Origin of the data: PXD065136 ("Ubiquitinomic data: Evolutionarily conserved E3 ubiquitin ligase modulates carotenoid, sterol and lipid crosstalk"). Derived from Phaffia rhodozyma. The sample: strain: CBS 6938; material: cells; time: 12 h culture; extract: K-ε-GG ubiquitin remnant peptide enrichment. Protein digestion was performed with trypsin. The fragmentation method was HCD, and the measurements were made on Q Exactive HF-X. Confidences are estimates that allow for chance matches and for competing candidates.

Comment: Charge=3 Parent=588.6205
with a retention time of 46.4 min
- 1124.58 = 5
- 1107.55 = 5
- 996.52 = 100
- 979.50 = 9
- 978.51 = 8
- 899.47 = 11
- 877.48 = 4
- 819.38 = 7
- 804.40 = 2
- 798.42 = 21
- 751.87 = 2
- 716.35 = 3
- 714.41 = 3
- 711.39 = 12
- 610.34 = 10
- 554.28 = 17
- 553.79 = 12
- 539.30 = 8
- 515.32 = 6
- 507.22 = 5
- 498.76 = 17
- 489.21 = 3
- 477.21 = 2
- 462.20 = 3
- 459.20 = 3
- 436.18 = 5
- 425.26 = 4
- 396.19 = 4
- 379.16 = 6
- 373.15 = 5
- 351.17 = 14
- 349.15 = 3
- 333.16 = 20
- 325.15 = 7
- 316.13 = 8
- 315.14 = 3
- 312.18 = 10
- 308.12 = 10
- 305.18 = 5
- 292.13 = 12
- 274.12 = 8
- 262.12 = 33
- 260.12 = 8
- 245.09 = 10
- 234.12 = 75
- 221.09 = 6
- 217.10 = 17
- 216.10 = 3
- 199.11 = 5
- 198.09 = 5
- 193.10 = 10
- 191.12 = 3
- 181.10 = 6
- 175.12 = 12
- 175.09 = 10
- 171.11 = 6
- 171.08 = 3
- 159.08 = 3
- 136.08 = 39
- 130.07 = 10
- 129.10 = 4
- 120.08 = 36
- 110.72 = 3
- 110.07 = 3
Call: NFASGYQPTSTANIHR, very high, 99%
Modified residues: none
Chemical formula: C76H114N24O25
Calculated mass: 1762.8387 Da
Explained intensity: 82%
Backbone bonds with an ion: 13 of 15
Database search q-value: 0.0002
Precursor neutral mass: 1762.840 Da
Residues whose order the peaks leave open: N1-F2, S4-G5
Peak labels: y1+ (175.12), y2+ (312.18), y3+ (425.26), y4+ (539.30), y5+ (610.34), y6+ (711.39), y7+ (798.42), y8+ (899.47), y9+ (996.52), y9++ (498.76), y10+ (1124.58), y13++ (716.35), y14++ (751.87), b2+ (262.12), b3+ (333.16), b5+ (477.21), y9-H2O+ (978.51), y9-NH3+ (979.50), y10-NH3+ (1107.55), y10-H2O++ (553.79), y10-NH3++ (554.28), b2-NH3+ (245.09), b3-H2O+ (315.14), b3-NH3+ (316.13), b5-H2O+ (459.20), a2+ (234.12), int. AS (159.08), int. PT-CO (171.11), int. PT-H2O (181.10), int. GY-CO (193.10), int. ASG-H2O (198.09), int. PT (199.11), int. ASG (216.10), int. GY (221.09), int. STA (260.12), int. YQ (292.13), int. SGY (308.12), int. GYQ (349.15), int. ASGY (379.16), int. SGYQ (436.18), imm. H (110.07), imm. F (120.08), imm. Y (136.08)